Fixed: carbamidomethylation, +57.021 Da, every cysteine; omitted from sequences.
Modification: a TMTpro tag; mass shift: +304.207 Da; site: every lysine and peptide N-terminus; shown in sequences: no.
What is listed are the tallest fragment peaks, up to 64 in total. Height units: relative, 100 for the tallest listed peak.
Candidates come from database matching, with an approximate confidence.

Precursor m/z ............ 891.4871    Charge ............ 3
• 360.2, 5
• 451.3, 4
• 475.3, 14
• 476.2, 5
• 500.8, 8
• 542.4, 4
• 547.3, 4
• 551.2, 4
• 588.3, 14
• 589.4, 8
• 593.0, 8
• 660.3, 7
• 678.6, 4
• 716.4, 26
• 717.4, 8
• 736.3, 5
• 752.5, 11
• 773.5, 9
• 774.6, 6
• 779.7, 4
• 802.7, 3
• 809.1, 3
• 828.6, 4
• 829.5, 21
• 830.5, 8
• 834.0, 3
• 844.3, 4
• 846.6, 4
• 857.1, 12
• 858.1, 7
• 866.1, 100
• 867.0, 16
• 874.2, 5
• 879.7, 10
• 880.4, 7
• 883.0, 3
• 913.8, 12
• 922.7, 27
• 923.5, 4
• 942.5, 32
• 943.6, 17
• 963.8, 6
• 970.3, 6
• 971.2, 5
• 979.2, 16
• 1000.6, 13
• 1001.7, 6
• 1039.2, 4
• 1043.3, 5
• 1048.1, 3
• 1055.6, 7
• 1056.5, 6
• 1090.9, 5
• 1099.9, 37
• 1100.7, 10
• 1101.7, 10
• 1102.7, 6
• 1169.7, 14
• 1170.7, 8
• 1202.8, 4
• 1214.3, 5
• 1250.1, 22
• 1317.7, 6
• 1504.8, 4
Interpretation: NQILNLTTDN[Deamidated]ANILLQIDNAR (prob. 85%); NQILNLTTDNAN[Deamidated]ILLQIDNAR (prob. 10%)
Same sequence; the site is what is uncertain.
Mods: deamidation on N10; Chemical formula: C108[13C]7H195N31[15N]2O39; Explained intensity: 76%; From protein: Keratin, type I cytoskeletal 10 (KRT10, P13645); Taxon: Homo sapiens; Order not shown by the fragments: N1-Q2, N5-L6, N10-A11
Ion assignments for the first candidate: 360.2: y3; 475.3: y4; 476.2: y4 isotope; 500.8: b6++; 547.3: b2; 588.3: y5; 660.3: b3; 678.6: y12++; 716.4: y6; 717.4: y6 isotope; 752.5: b11++; 773.5: b4; 774.6: b4 isotope; 829.5: y7; 830.5: y7 isotope; 857.1: b13-H2O++; 866.1: b13++; 913.8: b14-H2O++; 922.7: b14++; 942.5: y8; 943.6: y8 isotope; 979.2: b15++; 1000.6: b6; 1001.7: b6 isotope; 1055.6: y9; 1056.5: y9 isotope; 1099.9: b17++; 1101.7: b7; 1102.7: b7 isotope; 1169.7: y10; 1170.7: y10 isotope; 1202.8: b8; 1214.3: b19++; 1250.1: b20++; 1317.7: b9

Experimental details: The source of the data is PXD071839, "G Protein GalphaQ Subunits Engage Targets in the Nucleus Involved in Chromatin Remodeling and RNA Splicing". Sample origin: Homo sapiens. Conditions of this sample: strain: HEK293A; material: cells; extract: streptavidin pulldown of biotinylated proteins; multiplexed conditions: Galphaq(Q209L)-TurboID, Galphaq(wild type)-TurboID, TurboID-CaaX control. The peptides come from proteins digested with trypsin. Mass spectrometer Orbitrap Fusion, fragmentation CID. Fragment m/z values are accurate only to about 0.5.